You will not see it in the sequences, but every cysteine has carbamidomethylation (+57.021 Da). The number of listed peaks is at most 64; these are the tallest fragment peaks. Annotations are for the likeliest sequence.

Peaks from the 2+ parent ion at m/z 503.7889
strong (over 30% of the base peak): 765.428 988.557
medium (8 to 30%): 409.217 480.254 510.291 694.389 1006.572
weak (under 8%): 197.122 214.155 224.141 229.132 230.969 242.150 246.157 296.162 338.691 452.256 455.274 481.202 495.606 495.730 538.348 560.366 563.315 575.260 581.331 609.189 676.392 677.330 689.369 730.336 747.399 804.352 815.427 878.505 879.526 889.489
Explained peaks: 765.428 y6, 480.254 y4, 1006.572 prec, 694.389 y5, 510.291 b4-17, 409.217 y3, 581.331 b5-17, 878.505 y7, 214.155 a2, 224.141 b2-18, 246.157 y2, 296.162 b3-17, 229.132 y2-17, 242.150 b2, 815.427 b7-17
Peptide candidates:
1. QIAK(hib)AYAR 90%
Modifications: hydroxyisobutyrylation on K4 | Molecular formula: C45H75N13O13 | Monoisotopic mass: 1005.5607 Da | Share of listed intensity explained: 58% | Backbone bonds with an ion: 6 of 7 | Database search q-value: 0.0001 | Protein's organism: Mus musculus

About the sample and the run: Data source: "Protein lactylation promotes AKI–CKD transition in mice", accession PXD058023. Organism(s): Mus musculus. Recorded for this sample: material: kidney. Protein digestion was performed with trypsin. The data come from timsTOF Pro. Fragment m/z values are singly charged equivalents where a charge could be assigned, and as recorded otherwise.